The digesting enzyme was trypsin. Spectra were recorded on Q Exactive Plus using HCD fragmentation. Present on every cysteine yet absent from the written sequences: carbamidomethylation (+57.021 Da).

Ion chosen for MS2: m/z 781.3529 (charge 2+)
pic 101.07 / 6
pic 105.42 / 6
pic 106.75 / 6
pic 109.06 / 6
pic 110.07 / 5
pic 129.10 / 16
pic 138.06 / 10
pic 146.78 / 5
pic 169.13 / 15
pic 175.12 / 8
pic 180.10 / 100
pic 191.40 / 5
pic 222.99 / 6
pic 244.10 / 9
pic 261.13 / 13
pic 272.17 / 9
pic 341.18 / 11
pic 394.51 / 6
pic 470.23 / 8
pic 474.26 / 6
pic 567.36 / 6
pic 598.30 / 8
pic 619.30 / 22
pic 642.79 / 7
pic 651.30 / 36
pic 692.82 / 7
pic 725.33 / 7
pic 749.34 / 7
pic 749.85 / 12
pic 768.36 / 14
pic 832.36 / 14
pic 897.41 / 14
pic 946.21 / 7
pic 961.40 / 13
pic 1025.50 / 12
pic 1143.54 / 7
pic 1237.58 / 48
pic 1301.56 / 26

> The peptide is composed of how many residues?
A total of 12 residues.

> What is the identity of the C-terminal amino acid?
Arginine, symbol R.

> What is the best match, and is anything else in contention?
LM(+15.99)PDKESM(+15.99)YYPR, high, 99%

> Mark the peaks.
y1+ (175.12), b2+ (261.13), y2+ (272.17), int. PDK (341.18), y4+ (598.30), y10-CH4SO++ (619.30), y10-NH3++ (642.79), y10++ (651.30), y6-CH4SO+ (768.36), y6+ (832.36), y7-CH4SO+ (897.41), y7+ (961.40), y8-CH4SO+ (1025.50), y10-CH4SO+ (1237.58), y10+ (1301.56)

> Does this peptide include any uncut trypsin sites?
The enzyme failed to cut after K5, giving a count of 1.

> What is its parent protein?
Ganglioside-induced differentiation-associated protein 1 (GDAP1, Q8TB36), residues 109 to 120.

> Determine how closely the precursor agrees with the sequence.
Theoretical m/z 781.3549; mass error -2.6 ppm.